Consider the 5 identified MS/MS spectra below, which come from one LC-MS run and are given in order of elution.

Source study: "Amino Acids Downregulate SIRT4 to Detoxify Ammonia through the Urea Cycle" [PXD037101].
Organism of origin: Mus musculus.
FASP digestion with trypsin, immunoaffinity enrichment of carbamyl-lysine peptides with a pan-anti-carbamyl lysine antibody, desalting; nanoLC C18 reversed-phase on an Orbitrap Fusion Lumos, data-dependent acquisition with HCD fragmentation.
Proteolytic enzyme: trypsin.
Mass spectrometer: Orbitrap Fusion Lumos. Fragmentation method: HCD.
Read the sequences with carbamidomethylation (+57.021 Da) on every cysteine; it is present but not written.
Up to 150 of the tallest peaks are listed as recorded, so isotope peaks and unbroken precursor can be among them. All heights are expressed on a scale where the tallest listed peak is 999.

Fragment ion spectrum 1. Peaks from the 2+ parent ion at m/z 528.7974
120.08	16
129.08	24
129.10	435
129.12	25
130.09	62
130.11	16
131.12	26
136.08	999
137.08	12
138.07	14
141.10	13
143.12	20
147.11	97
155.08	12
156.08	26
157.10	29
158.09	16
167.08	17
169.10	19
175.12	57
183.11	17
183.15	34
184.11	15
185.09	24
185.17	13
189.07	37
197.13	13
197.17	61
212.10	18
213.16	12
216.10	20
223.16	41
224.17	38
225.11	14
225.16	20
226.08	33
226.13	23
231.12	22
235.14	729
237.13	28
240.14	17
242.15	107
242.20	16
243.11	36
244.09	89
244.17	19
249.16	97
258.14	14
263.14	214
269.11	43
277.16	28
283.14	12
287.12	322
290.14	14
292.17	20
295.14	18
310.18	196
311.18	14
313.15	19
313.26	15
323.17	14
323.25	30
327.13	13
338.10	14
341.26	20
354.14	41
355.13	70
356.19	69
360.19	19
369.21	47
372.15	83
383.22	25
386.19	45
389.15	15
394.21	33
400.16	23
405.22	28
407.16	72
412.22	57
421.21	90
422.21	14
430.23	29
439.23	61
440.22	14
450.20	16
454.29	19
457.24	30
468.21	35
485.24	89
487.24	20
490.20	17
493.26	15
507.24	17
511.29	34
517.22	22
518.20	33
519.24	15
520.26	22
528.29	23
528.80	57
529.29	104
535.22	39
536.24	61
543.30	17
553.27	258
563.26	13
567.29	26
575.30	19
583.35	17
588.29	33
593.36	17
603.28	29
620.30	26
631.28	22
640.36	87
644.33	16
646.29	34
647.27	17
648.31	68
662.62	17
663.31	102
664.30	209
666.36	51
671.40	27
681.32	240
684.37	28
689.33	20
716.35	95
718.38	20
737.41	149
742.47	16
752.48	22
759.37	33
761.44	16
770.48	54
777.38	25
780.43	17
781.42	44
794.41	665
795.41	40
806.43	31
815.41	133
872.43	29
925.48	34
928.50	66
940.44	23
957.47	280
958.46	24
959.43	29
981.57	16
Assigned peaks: 287.12 is y2 +HM | 386.19 is y3 +V | 487.24 is y4 +T | 588.29 is y5 +T | 716.35 is y7 +GA | 815.41 is y8 +V | 928.50 is y9 +L | 341.26 is b3 +KLV | 770.48 is b8 | 225.16 is b2-NH3 | 323.25 is b3-H2O | 752.48 is b8-H2O | 528.80 is p 2+
ID: KLVGATTVHM
Reliability: fairly confident, 90%
Chemical formula: C46H81N13O13S

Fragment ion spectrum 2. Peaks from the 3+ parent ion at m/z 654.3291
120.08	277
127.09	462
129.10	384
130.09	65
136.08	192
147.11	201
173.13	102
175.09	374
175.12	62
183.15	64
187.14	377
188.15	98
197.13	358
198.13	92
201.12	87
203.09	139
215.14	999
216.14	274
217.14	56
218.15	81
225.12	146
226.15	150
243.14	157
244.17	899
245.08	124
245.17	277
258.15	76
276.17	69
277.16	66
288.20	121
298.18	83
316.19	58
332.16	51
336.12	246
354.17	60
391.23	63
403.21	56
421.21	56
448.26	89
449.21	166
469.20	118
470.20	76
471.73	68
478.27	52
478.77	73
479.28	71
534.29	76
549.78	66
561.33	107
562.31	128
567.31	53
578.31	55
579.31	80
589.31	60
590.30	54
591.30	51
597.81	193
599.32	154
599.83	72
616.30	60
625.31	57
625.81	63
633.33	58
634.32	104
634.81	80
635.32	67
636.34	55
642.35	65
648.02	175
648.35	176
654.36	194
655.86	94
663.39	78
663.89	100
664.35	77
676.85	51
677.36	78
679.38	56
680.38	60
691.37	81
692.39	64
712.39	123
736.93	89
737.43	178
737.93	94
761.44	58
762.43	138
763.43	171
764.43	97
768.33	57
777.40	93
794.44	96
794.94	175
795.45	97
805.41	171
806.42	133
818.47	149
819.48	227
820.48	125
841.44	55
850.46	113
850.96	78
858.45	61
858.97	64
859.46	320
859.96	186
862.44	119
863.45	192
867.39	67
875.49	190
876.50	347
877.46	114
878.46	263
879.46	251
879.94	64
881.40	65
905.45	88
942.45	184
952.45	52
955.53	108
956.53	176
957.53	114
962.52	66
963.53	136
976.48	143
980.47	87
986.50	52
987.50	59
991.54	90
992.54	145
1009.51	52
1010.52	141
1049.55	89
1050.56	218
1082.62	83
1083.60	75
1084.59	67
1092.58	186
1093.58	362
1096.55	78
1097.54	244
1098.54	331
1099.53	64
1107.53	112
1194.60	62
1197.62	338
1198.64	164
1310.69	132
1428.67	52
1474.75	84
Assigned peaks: 147.11 is y1 +K | 218.15 is y2 +A | 589.31 is y5 +EEI | 805.41 is y7 +TD | 942.45 is y8 +H | 471.73 is y8 2+ | 1098.54 is y10 +GV | 549.78 is y10 2+ | 1197.62 is y11 +V | 599.32 is y11 2+ | 1310.69 is y12 +I | 712.39 is y13 2+ +L | 879.94 is y16 2+ +GDY | 203.09 is b2 +AM | 863.45 is b8 | 129.10 is y1-H2O | 130.09 is y1-NH3 | 201.12 is y2-NH3 | 590.30 is y11-H2O 2+ | 175.09 is a2 | 136.08 is imm(Y)
ID: AMGDYLIVGVHTDEEIAK
Reliability: confident, 99%
Chemical formula: C86H137N21O29S
Looks chimeric with: ELEDFKLQHGSILGFPK [z=3] - 243.14 is b2 | 244.17 is y2 | 391.23 is y3 | 448.26 is y4 | 818.47 is y8 | 1083.60 is y10

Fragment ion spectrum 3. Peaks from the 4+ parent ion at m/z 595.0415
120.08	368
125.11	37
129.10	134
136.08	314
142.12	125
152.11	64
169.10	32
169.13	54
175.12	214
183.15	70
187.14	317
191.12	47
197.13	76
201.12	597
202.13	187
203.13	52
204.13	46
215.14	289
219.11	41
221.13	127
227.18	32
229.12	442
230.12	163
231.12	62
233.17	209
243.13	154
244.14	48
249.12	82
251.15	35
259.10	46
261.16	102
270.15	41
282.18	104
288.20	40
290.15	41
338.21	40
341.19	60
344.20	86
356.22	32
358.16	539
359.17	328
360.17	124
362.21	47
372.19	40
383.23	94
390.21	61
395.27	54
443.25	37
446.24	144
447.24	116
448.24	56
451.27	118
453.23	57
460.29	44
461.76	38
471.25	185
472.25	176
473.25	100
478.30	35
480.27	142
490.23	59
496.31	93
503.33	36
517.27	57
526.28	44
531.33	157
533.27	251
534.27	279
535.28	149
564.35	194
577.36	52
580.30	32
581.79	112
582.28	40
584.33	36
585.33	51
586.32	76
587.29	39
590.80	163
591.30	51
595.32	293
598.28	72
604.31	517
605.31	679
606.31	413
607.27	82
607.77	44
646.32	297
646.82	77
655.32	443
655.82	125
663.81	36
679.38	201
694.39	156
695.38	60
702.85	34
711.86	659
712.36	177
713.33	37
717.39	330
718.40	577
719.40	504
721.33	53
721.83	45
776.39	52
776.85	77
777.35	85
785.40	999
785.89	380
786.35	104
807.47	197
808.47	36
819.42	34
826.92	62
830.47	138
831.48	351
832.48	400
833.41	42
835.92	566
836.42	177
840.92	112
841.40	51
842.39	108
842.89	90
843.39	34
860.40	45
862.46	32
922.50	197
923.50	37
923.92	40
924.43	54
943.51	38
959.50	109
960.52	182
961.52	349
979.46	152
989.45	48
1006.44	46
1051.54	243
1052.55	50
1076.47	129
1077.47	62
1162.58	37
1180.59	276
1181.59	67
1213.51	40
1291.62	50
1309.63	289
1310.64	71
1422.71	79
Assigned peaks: 204.13 is y2 +GK | 341.19 is y3 +H | 598.28 is y5 +EQ | 713.33 is y6 +D | 860.40 is y7 +F | 989.45 is y8 +E | 1076.47 is y9 +S | 1213.51 is y10 +H | 607.27 is y10 2+ | 663.81 is y11 2+ +L | 721.33 is y12 2+ +D | 842.39 is y14 2+ +LE | 923.92 is y15 2+ +Y | 460.29 is b4 | 531.33 is b5 +A | 694.39 is b6 +Y | 807.47 is b7 +L | 1051.54 is b9 +ED | 526.28 is b9 2+ | 129.10 is y1-H2O | 580.30 is y5-H2O | 776.85 is y13-H2O 2+ | 777.35 is y13-NH3 2+ | 517.27 is b9-H2O 2+ | 120.08 is imm(F) | 136.08 is imm(Y) | 607.77 is y10 2+ iso1 | 721.83 is y12 2+ iso1 | 842.89 is y14 2+ iso1 | 843.39 is y14 2+ iso2 | 924.43 is y15 2+ iso1 | 1052.55 is b9 iso1 | 1077.47 is y9 iso1
ID: KLAFAYLEDLHSEFDEQHGK
Reliability: fairly confident, 90%
Chemical formula: C108H157N27O34
Looks chimeric with: DLELLASGVDR [z=2] - 175.12 is y1 | 229.12 is b2 | 290.15 is y2 | 358.16 is b3 | 446.24 is y4 | 471.25 is b4 | 533.27 is y5 | 584.33 is b5 | 604.31 is y6 | 717.39 is y7 | 830.47 is y8

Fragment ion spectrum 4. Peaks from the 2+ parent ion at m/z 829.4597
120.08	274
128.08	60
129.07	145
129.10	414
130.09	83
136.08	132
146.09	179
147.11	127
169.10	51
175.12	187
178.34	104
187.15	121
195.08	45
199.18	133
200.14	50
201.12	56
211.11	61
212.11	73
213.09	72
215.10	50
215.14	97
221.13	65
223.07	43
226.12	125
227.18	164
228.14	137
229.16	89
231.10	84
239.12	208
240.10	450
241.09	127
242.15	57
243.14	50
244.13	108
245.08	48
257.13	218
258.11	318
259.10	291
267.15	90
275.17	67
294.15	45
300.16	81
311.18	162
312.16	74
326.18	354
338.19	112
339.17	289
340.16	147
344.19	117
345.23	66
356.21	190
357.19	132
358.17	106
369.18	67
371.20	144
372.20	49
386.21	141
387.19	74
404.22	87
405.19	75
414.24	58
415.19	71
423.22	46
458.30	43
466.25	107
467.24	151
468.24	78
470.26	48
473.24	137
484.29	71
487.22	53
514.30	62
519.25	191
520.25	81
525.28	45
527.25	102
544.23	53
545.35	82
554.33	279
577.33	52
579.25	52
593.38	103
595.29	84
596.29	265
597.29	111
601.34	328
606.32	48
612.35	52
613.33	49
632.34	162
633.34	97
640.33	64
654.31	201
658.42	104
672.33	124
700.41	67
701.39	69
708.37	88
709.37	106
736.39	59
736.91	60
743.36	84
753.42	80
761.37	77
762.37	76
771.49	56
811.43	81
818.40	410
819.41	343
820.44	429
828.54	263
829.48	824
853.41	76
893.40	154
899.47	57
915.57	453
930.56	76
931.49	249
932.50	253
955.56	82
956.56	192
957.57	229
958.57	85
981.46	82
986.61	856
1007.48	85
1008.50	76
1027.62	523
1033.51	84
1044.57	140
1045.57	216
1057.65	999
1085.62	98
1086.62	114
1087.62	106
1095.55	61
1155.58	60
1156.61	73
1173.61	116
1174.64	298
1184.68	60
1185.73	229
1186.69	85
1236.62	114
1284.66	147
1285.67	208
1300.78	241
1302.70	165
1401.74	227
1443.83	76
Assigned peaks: 175.12 is y1 +R | 345.23 is y3 +GL | 545.35 is y5 +SI | 915.57 is y9 | 986.61 is y10 +A | 1057.65 is y11 +A | 1185.73 is y12 +K | 593.38 is y12 2+ | 1300.78 is y13 +D | 259.10 is b2 +EE | 672.33 is b6 | 743.36 is b7 +A | 654.31 is b6-H2O | 231.10 is a2 | 386.21 is internal DKAA | 414.24 is internal VDKA
ID: EEVDKAASGLLSIGLR
Reliability: fairly confident, 90%
Chemical formula: C71H124N20O25

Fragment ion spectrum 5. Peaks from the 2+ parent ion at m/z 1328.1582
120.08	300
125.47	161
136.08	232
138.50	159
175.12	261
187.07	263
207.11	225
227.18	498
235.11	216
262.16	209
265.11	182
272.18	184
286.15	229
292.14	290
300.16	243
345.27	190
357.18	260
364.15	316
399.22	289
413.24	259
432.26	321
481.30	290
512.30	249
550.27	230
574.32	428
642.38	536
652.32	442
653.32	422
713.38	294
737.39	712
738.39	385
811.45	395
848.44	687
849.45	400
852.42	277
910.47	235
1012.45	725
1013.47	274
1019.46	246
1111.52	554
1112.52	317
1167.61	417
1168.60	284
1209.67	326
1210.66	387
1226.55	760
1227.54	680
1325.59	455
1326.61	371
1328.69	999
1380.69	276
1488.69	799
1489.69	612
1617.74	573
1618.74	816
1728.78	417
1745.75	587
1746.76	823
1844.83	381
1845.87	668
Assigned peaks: 175.12 is y1 +R | 262.16 is y2 +S | 432.26 is y4 +GL | 574.32 is y6 +AA | 737.39 is y7 +Y | 852.42 is y8 +D | 1012.45 is y9 +C | 1111.52 is y10 +V | 1226.55 is y11 +D | 1325.59 is y12 +V | 1488.69 is y13 +Y | 1617.74 is y14 +E | 1745.75 is y15 +Q | 1844.83 is y16 +V | 227.18 is b2 +IL | 512.30 is b5 +VEG | 811.45 is b8 +IGE | 1167.61 is b11 +VQE | 1728.78 is y15-NH3 | 187.07 is internal EG | 235.11 is internal YA | 300.16 is internal EGI | 357.18 is internal EVQ | 399.22 is internal LVEG | 136.08 is imm(Y) | 738.39 is y7 iso1 | 1112.52 is y10 iso1 | 1489.69 is y13 iso1 | 1618.74 is y14 iso1 | 1746.76 is y15 iso1
ID: ILVEGIGEVQEYVDVCDYAAGLSR
Reliability: confident, 99%
Chemical formula: C116H183N29O40S